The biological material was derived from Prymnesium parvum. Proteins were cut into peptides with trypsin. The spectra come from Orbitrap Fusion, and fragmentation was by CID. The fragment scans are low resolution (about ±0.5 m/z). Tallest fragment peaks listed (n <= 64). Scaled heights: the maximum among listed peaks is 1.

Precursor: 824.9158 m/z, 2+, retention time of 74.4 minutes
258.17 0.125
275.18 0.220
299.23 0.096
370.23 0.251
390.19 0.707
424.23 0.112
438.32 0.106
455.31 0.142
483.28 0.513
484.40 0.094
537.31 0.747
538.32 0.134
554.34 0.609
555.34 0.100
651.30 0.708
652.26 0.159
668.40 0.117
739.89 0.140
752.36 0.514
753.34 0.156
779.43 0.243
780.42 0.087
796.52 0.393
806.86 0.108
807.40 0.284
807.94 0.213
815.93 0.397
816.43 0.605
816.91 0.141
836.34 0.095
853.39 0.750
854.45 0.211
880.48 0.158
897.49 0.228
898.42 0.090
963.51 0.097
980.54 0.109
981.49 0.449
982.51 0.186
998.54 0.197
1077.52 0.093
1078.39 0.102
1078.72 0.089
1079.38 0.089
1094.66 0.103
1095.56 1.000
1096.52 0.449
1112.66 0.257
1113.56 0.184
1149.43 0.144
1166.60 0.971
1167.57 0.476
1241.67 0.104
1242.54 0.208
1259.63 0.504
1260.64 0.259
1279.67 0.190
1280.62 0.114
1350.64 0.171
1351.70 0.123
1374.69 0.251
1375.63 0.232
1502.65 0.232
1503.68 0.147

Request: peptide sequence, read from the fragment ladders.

The precursor at m/z 824.9158 with charge 2+ has a neutral mass of 1647.817 Da.

The y series goes from the C-terminus, and its starting value is water plus a proton (19.018):
y2 275.18: +256.16 = a mass that would fit K/Q + K/Q
y3 390.19: +115.01 = D
y4 537.31: +147.12 = F
y5 651.30: +113.99 = N
y6 752.36: +101.06 = T
y7 853.39: +101.03 = T
y8 981.49: +128.10 = K/Q
y9 1095.56: +114.07 = N
y10 1166.60: +71.04 = A
y11 1279.67: +113.07 = L/I
y12 1350.64: +70.97 = A
The gap from the last y ion to the whole peptide (MH+) is 298.18, which corresponds to an unassigned stretch

From the N-terminus, the b series, with one proton (1.007) as its origin:
b(n) 299.23: +298.22 = an unassigned stretch
b(n) 370.23: +71.00 = A
b(n) 483.28: +113.05 = L/I
b(n) 554.34: +71.06 = A
b(n) 668.40: +114.06 = N
b(n) 897.49: +229.09 = a mass that would fit D + N, or K/Q + T
b(n) 998.54: +101.05 = T
b(n) 1112.66: +114.12 = N
b(n) 1259.63: +146.97 = F
b(n) 1374.69: +115.06 = D
b(n) 1502.65: +127.96 = K/Q
Interval from the last b ion to the full peptide (MH+ less H2O): 128.16 = K/Q

Result: [298.22 Da]ALAN(K/Q)TTNFD(K/Q)(K/Q), incomplete where a mass is shown. Each L may be isoleucine.

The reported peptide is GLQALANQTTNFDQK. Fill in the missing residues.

Gap 298.22 -> GLQ (298.164)
Whole peptide: calculated 1647.822 Da, measured 1647.817.

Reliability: 0.99
Explained peaks: y2-NH3 258.17 | y2 275.18 | b3 299.23 | b4 370.23 | y3 390.19 | a5 455.31 | b5 483.28 | b5 isotope 484.40 | y4 537.31 | y4 isotope 538.32 | b6 554.34 | b6 isotope 555.34 | y5 651.30 | y5 isotope 652.26 | b7 668.40 | y13(2+) 739.89 | y6 752.36 | y6 isotope 753.34 | b8-NH3 779.43 | b8-NH3 isotope 780.42 | b8 or y14(2+) 796.52 | precursor-H2O(2+) 815.93 | y7-NH3 836.34 | y7 853.39 | y7 isotope 854.45 | b9-NH3 880.48 | b9 897.49 | b9 isotope 898.42 | y8-H2O 963.51 | b10-H2O 980.54 | y8 981.49 | y8 isotope 982.51 | b10 998.54 | y9-H2O 1077.52 | b11-H2O 1094.66 | y9 1095.56 | y9 isotope 1096.52 | b11 1112.66 | b11 isotope 1113.56 | y10 1166.60 | y10 isotope 1167.57 | b12-H2O 1241.67 | b12-NH3 1242.54 | b12 1259.63 | b12 isotope 1260.64 | y11 1279.67 | y11 isotope 1280.62 | y12 1350.64 | y12 isotope 1351.70 | b13 1374.69 | b13 isotope 1375.63 | b14 1502.65 | b14 isotope 1503.68